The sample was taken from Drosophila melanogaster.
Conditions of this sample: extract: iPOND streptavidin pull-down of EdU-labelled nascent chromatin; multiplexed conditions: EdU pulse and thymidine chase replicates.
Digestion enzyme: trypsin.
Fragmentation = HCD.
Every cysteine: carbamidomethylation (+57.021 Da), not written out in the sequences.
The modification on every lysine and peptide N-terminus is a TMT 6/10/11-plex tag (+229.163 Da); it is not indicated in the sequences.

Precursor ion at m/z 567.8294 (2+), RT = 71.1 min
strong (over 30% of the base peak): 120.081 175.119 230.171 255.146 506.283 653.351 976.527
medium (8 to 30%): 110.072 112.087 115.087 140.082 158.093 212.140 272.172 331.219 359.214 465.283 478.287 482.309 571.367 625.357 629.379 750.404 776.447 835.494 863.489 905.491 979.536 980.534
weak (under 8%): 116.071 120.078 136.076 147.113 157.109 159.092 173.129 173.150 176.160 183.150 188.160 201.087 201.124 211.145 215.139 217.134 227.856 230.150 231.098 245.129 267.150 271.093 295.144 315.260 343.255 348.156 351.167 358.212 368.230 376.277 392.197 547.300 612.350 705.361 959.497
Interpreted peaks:
ion	m/z
y1	175.119
y2	272.172
y4	482.309
y5	629.379
y6	776.447
b1	359.214
b2	506.283
b3	653.351
b4	750.404
b5	863.489
y1-H2O	157.109
y1-NH3	158.093
y2-NH3	255.146
y3-NH3	368.230
y4-NH3	465.283
y5-NH3	612.350
a1	331.219
a2	478.287
a3	625.357
a5	835.494
internal-PL-CO	183.150
internal-PL	211.145
internal-FP-CO	217.134
internal-FP	245.129
internal-FF-CO	267.150
internal-FF	295.144
internal-FPL	358.212
internal-FFP	392.197
imm(R-NH3)	112.087
imm(F)	120.081
whole tag	230.171
Hits:
1. EFFPLPR (confidence 0.99)
Modified residues: only the fixed ones
Calculated mass: 1133.6436 Da
Cleavages seen: 6 of 6
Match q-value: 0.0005
Species: Drosophila melanogaster